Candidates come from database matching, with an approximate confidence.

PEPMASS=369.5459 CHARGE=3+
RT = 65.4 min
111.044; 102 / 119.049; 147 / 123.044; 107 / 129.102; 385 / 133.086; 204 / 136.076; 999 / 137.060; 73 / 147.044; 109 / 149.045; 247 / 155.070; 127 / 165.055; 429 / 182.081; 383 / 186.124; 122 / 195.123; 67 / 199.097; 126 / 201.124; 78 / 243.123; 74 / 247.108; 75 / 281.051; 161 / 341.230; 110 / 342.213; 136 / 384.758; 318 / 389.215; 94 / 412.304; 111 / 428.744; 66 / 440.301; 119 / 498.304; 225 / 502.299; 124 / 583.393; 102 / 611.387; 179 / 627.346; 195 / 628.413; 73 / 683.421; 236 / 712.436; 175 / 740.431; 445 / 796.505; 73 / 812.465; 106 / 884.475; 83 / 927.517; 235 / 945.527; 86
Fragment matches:
mz,ion
182.081,y1 +Y
186.124,b2 +GK
683.421,b6
342.213,b6^2
796.505,b7 +L
498.304,int LLRD
136.076,imm(Y)
Putative peptide: GKLLRDLEY
Est. probability: 95%
Modifications: none
Mass error: +2.4 ppm
Share of listed intensity explained: 30%
Bonds covered: 4 of 8
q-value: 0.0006
Source protein: Tripartite motif-containing protein 26 (TRIM26, Q12899)
Residues: 302-310
Organism: Homo sapiens

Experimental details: The sample was sourced from Homo sapiens. Sample conditions: material: primary tumor tissue (colon); clinical group: colorectal adenocarcinoma; extract: HLA class I peptides (W6/32 immunoprecipitation). The analysis was done without digesting the sample with a protease. Data acquired on Orbitrap Ascend.